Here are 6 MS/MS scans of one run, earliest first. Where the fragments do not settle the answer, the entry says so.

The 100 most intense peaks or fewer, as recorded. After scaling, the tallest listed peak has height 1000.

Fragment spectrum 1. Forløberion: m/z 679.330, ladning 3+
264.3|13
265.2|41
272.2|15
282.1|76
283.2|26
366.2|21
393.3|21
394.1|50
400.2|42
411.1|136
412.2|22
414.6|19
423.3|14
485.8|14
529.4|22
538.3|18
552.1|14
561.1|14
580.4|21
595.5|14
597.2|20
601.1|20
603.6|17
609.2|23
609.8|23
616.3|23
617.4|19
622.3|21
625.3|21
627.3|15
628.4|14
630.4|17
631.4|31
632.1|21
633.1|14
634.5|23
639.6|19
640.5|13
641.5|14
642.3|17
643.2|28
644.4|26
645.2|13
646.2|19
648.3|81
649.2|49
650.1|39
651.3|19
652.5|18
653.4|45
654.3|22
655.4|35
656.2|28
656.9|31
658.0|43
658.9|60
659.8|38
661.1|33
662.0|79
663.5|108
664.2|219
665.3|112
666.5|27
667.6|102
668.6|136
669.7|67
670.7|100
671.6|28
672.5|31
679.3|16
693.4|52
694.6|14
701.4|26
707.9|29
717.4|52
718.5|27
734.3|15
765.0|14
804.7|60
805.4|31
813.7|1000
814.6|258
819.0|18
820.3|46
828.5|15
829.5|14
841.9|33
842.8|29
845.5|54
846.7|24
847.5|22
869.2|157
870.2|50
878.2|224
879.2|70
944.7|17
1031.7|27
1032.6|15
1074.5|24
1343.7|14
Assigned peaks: b2 at 282.1, b3-18 at 393.3, y3 at 400.2, b3 at 411.1, b3 isotope at 412.2, y4 at 529.4, y5 at 616.3, b5 at 622.3, y13-18(2+) at 663.5, y13(2+) at 672.5, b6 at 693.4, y14(2+) at 707.9, y6 at 717.4, y6 isotope at 718.5, y16(2+) at 813.7, y7 at 845.5, y7 isotope at 846.7, y17-18(2+) at 869.2, y17(2+) at 878.2, y9 at 1031.7, y9 isotope at 1032.6, b11-18 at 1074.5, y13 at 1343.7
Best match: [Carbamidomethyl]-SHEPNAPGSASVQTSEKPR
Probability correct: 60%
Alternative assignments: SH[Carbamidomethyl]EPNAPGSASVQTSEKPR 10%
Positional isomers that this scan does not fully resolve.

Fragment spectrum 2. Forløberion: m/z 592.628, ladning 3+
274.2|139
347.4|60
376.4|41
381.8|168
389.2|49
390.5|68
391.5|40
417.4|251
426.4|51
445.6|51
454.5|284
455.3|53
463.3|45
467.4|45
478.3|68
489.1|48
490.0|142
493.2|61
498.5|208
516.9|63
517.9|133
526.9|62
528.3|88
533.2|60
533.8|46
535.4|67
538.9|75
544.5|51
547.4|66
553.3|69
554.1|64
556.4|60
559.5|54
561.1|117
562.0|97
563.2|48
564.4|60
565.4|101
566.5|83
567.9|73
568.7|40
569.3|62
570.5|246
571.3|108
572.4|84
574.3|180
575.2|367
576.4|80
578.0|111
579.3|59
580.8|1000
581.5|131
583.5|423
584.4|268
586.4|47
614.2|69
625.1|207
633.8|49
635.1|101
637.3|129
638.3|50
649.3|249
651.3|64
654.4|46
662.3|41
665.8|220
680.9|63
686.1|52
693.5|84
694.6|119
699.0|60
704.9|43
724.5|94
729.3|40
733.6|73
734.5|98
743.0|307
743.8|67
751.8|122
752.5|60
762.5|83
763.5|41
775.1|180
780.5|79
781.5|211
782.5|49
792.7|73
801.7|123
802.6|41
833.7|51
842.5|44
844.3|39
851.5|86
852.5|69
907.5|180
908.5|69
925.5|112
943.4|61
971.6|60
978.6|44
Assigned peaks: y2 at 274.2, b8-18(2+) at 417.4, b10(2+) at 498.5, b11-18(2+) at 517.9, b12(2+) at 570.5, y12(2+) at 578.0, y5 at 637.3, y5 isotope at 638.3, b6 at 693.5, b14(2+) at 694.6, y6 at 724.5, b15-18(2+) at 743.0, b15(2+) at 751.8, b7-18 at 762.5, b7-18 isotope at 763.5, b7 at 780.5, y7 at 781.5, y7 isotope at 782.5, b16(2+) at 801.7, b8 at 851.5, y9 at 925.5
Best match: [Carbamidomethyl]-HVLQSASAGSGSFTDVR
Probability correct: 40%
Alternative assignments: H[Carbamidomethyl]VLQSASAGSGSFTDVR 15%
Positional isomers that this scan does not fully resolve.

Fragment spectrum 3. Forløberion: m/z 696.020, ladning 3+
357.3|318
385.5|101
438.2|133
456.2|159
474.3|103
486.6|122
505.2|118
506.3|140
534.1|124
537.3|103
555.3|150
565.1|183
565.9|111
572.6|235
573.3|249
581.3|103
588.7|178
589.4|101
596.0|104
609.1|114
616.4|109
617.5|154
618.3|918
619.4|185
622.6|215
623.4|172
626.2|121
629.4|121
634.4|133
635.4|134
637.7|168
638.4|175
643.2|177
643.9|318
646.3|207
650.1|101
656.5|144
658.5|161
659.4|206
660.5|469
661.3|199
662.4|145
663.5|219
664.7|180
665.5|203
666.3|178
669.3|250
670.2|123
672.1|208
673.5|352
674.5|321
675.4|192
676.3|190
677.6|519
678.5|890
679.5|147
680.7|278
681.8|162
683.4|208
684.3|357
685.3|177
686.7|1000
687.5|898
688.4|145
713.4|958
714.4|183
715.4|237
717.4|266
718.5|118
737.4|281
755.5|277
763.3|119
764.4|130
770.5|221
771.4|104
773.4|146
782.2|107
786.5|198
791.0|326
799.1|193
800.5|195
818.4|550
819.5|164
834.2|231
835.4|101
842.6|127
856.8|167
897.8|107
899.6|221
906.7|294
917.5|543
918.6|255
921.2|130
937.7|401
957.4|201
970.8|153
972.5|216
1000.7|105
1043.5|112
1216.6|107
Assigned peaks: none
Best match: unassigned

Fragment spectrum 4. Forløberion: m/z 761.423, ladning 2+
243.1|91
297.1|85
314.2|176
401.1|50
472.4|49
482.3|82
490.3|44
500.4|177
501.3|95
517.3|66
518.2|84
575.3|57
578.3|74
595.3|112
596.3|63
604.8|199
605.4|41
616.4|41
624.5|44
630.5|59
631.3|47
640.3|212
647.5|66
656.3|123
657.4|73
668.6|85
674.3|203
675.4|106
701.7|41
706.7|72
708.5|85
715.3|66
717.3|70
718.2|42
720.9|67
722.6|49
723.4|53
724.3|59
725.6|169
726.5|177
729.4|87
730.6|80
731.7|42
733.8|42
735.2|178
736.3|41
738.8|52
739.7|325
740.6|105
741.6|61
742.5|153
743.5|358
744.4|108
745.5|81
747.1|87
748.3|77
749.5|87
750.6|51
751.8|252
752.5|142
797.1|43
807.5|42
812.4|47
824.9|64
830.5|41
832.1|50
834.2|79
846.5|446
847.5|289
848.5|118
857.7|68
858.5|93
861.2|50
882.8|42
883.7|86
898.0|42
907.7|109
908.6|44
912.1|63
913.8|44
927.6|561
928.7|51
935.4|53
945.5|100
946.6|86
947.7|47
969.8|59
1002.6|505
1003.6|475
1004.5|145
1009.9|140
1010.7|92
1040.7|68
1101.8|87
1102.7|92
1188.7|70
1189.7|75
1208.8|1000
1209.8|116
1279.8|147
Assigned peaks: b2 at 243.1, b3-17 at 297.1, b3 at 314.2, b5 at 482.3, b6-17 at 578.3, b6 at 595.3, y6-18 or y13(2+) at 640.3, b7-18 at 674.3, y7-17 at 742.5, prec-18(2+) at 752.5, y8-18 at 812.4, y8 at 830.5, b9-18 at 846.5, y9 at 927.6, y9 isotope at 928.7, y10 at 1040.7, y12 at 1208.8, y12 isotope at 1209.8, y13 at 1279.8
Best match: [Carbamidomethyl]-NAAPALPATLGALER
Probability correct: 35%

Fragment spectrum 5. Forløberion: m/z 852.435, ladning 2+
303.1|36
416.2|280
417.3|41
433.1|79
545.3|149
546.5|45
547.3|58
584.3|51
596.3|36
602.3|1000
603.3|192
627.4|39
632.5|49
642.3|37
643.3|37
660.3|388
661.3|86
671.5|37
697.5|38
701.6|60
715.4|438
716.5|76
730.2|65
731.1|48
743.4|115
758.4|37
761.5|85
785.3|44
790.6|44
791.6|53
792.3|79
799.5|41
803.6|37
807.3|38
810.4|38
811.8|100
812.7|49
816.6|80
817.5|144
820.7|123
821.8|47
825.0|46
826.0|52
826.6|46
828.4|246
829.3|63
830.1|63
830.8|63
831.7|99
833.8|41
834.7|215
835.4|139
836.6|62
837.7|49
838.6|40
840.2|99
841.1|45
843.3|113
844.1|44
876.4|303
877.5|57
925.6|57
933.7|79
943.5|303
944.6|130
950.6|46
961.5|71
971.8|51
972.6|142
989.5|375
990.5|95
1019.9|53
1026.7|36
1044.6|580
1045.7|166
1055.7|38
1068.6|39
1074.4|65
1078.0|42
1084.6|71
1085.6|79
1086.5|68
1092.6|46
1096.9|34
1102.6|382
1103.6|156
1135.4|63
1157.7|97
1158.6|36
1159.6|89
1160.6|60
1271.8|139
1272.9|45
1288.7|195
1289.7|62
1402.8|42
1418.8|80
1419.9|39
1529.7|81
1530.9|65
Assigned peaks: y2 at 303.1, y3 at 416.2, y3 isotope at 417.3, y4 at 545.3, y4 isotope at 546.5, b4 at 547.3, y5-18 at 584.3, y5 at 602.3, y5 isotope at 603.3, b5-18 at 642.3, b5 at 660.3, b5 isotope at 661.3, y6-18 at 697.5, y6 at 715.4, y6 isotope at 716.5, b6-18 at 743.4, b6 at 761.5, y7-18 at 810.4, y7 at 828.4, y7 isotope at 829.3, prec-18(2+) at 843.3, b7 at 876.4, b7 isotope at 877.5, y8-18 at 925.6, y8 at 943.5, y8 isotope at 944.6, a8 at 961.5, b8 at 989.5, b8 isotope at 990.5, y9 at 1044.6, y9 isotope at 1045.7, b9-18 at 1084.6, b9-17 at 1085.6, b9-17 isotope at 1086.5, b9 at 1102.6, b9 isotope at 1103.6, y10 at 1157.7, y10 isotope at 1158.6, b10 at 1159.6, b10 isotope at 1160.6, y11 at 1271.8, y11 isotope at 1272.9, b11 at 1288.7, b11 isotope at 1289.7, y12 at 1418.8, y12 isotope at 1419.9, b13 at 1529.7
Best match: [Carbamidomethyl]-IDM[Oxidation]NLTDLLGELQR
Probability correct: 75%

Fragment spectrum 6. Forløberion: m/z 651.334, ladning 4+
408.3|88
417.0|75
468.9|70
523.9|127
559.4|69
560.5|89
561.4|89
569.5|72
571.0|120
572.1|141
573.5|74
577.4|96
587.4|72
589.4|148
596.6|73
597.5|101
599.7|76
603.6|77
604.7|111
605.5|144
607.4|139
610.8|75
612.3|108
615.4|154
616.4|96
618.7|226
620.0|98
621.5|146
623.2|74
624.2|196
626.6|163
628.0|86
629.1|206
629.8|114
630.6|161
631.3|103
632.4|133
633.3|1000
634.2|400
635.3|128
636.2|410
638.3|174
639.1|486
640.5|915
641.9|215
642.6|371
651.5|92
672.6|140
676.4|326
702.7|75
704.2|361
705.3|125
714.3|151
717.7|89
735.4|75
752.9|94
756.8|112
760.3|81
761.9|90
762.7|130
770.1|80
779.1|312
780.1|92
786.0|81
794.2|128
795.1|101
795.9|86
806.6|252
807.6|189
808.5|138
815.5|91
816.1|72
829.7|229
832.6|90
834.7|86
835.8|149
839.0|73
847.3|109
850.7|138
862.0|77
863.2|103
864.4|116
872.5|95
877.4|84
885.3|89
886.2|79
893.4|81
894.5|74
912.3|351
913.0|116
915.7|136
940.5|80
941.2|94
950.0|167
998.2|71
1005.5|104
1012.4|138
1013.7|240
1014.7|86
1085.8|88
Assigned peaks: y7(2+) at 417.0, b6-18 at 559.4, b6 at 577.4, y5 at 589.4, y15(3+) at 610.8, y17(3+) at 676.4, y6 at 704.2, y6 isotope at 705.3, b14(2+) at 779.1, b15(2+) at 829.7, y7 at 832.6, y15(2+) at 915.7, b17(2+) at 950.0, y17(2+) at 1013.7
Best match: TGAFSIPVIQIVYETLKDQQEGK and a potassium ion in place of a proton (+37.956 Da), position not fixed by the fragments
Probability correct: 90%
Source protein: ATP-dependent RNA helicase DDX1 (Ddx1, Q641Y8)
Species: Rattus norvegicus

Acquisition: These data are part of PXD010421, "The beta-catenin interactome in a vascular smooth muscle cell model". The sample is from Rattus norvegicus. NP-40 lysates immunoprecipitated with anti-beta-catenin or rabbit serum on agarose beads, ammonium hydroxide elution, DTT/iodoacetamide, trypsin digestion; nanoLC C18 60 min gradient, Orbitrap Elite, CID MS/MS in ion trap. The sample: strain: A10 (ATCC CRL-1476); material: aortic vascular smooth muscle cells; medium: high glucose DMEM with 10% fetal bovine serum; treatment: anti-beta-catenin antibody pull-down; extract: immunoprecipitate eluate. The protease used was trypsin. These are CID spectra acquired on LTQ Orbitrap Elite. MS2 resolution: low (0.5 m/z tolerance).